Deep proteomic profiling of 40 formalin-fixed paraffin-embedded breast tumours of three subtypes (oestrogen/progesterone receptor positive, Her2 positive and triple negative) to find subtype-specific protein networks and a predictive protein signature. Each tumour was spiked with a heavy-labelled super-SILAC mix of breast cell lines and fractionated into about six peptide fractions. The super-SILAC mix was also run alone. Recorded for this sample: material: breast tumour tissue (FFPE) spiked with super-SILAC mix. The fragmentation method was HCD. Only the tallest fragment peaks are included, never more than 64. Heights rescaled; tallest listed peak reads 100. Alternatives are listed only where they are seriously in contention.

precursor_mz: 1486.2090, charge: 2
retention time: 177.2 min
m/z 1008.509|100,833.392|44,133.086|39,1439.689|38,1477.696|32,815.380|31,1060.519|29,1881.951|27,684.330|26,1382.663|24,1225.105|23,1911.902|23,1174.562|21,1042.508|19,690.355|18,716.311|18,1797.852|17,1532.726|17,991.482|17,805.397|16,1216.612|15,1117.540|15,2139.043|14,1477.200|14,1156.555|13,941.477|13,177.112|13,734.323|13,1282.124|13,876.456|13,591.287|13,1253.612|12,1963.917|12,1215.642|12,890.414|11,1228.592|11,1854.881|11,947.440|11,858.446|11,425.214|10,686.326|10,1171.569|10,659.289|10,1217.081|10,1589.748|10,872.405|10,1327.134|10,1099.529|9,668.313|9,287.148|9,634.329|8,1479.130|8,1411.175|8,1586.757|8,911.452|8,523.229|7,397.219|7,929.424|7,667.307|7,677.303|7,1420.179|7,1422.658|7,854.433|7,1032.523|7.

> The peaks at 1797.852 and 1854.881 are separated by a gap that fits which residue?
They sit 57.029 apart, and that matches glycine (G) (residue mass 57.021).

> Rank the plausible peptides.
FGGFGGPGGVGGLGGPGGFGPGGYPGGIHEVSVN (confident, 99%)

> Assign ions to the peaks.
684.33 → y6
854.43 → y8 +GI
911.45 → y9 +G
1008.51 → y10 +P
1171.57 → y11 +Y
1228.59 → y12 +G
1382.66 → y14 +PG
1439.69 → y15 +G
1586.76 → y16 +F
1797.85 → y19 +PGG
1854.88 → y20 +G
1911.90 → y21 +G
1225.11 → y28^2
1253.61 → y29^2 +G
1282.12 → y30^2 +G
523.23 → b6
677.30 → b8 +PG
734.32 → b9 +G
833.39 → b10 +V
890.41 → b11 +G
947.44 → b12 +G
1060.52 → b13 +L
1117.54 → b14 +G
1174.56 → b15 +G
1532.73 → b19
1589.75 → b20 +G
1963.92 → b24
1327.13 → b31^2
1420.18 → b33^2 +SV
667.31 → y6-17
991.48 → y10-17
1422.66 → y15-17
659.29 → b8-18
716.31 → b9-18
815.38 → b10-18
872.41 → b11-18
929.42 → b12-18
1042.51 → b13-18
1099.53 → b14-18
1156.56 → b15-18
1411.18 → b33-18^2
805.40 → a10
1032.52 → a13
1477.20 → parent-18^2
1477.70 → parent-17^2
425.21 → int PGGVGG
591.29 → int PGGIHE

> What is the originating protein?
Keratin, type II cytoskeletal 2 epidermal (KRT2, P35908), residues 123 to 156.